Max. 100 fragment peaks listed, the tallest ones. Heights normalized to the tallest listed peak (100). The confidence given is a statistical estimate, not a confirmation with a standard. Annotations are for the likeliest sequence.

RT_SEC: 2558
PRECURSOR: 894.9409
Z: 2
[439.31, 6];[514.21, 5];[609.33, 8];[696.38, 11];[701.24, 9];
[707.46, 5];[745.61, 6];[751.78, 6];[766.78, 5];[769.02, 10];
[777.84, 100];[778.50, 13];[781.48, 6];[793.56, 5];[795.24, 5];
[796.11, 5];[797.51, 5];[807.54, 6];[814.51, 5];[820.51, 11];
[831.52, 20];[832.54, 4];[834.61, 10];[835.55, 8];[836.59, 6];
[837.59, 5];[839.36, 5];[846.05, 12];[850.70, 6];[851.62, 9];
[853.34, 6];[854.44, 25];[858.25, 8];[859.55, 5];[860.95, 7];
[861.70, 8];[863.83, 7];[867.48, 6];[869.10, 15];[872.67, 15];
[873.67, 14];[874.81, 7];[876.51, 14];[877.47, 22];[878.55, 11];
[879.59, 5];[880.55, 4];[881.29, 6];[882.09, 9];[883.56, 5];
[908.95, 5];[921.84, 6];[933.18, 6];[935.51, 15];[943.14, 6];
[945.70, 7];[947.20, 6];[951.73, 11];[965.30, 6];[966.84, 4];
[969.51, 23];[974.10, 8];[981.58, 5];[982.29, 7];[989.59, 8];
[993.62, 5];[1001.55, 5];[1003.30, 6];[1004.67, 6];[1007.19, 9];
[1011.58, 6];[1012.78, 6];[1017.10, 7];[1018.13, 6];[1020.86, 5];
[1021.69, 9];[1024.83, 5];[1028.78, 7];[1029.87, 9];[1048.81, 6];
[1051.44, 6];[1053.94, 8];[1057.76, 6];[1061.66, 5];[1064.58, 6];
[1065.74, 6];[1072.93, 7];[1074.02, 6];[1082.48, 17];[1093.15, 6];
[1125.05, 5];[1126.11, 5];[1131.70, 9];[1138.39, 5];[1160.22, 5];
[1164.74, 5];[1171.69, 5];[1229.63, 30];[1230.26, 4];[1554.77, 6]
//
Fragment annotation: [(439.31, "y3 +EYK"), (609.33, "y5 +GL"), (696.38, "y6 +S"), (797.51, "y7 +T"), (854.44, "y8 +G"), (969.51, "y9 +D"), (1082.48, "y10 +L"), (1229.63, "y11 +F"), (1554.77, "y14 +PDI"), (777.84, "y14^2+"), (707.46, "b6"), (820.51, "b7 +L"), (935.51, "b8 +D"), (1064.58, "y10-H2O"), (769.02, "y14-H2O^2+")]
Leading candidate: YAPDIFLDGTSGLEYK, 99%
Elemental formula: C83H121N17O27
Theoretical neutral mass: 1787.8618 Da
Explained intensity: 31%
Cleavages seen: 9 of 15
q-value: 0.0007
Protein match: Putative p76 membrane protein (MHJ_0494, Q4A9J1)
Residues: 1076-1091
Protein's organism: Mesomycoplasma hyopneumoniae
Observed mass: 1787.867 Da
Order not fixed by the main ion series: Y1-A2, P3-I5, G12-L13, E14-K16

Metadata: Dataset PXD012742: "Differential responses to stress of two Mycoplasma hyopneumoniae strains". The study covers Mesomycoplasma hyopneumoniae J and Mesomycoplasma hyopneumoniae 7448. Protein extracts TCA-acetone precipitated, urea solubilised, reduced, alkylated, trypsin digested, HLB desalted; nanoLC on PepMap C18 with Orbitrap Elite data-dependent top-15 MS/MS, two technical replicates per biological replicate. Recorded for this sample: strain: 7448; treatment: control (no stress). Digested with trypsin. How were the spectra acquired? On LTQ Orbitrap Elite, using CID. Expect fragment mass errors of up to 0.5 m/z.